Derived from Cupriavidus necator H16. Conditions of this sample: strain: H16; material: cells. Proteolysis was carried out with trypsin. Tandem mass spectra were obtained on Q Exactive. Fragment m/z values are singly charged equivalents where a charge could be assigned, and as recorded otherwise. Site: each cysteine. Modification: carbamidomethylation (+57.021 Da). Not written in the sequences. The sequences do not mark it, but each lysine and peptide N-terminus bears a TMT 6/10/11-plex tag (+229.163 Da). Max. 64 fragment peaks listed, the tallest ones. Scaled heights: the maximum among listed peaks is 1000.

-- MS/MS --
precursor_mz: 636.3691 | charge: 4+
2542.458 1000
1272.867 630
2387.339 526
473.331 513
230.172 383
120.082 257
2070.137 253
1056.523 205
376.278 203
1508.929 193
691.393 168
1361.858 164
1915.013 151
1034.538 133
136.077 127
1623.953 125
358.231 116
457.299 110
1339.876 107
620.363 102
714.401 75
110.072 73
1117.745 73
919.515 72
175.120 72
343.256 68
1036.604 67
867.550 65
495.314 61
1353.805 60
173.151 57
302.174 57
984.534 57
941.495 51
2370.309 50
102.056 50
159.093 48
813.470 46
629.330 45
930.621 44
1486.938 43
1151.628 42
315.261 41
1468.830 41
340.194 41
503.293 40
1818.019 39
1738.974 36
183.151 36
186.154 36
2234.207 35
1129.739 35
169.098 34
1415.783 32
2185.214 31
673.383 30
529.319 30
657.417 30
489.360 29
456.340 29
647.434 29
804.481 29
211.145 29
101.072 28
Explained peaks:
376.278 → y1
473.331 → y2
1129.739 → y6
1339.876 → y8
1486.938 → y9
1623.953 → y10
1738.974 → y11
358.231 → b1
457.299 → b2
620.363 → b3
691.393 → b4
804.481 → b5
919.515 → b6
1056.523 → b7
2070.137 → b14
2542.458 → precursor
657.417 → int(AIKD)
867.550 → int(PLAIKD)
101.072 → Imm-Q
120.082 → Imm-F
136.077 → Imm-Y
230.172 → intact tag
Proposed peptide: QVYALDDFPLAIKDPK and a sodium ion in place of a proton (+21.982 Da), position not fixed by the fragments [0.90]
Protein: Nitrous-oxide reductase (nosZ, Q59105)
Protein's organism: Cupriavidus necator
Neutral mass: 2541.447 Da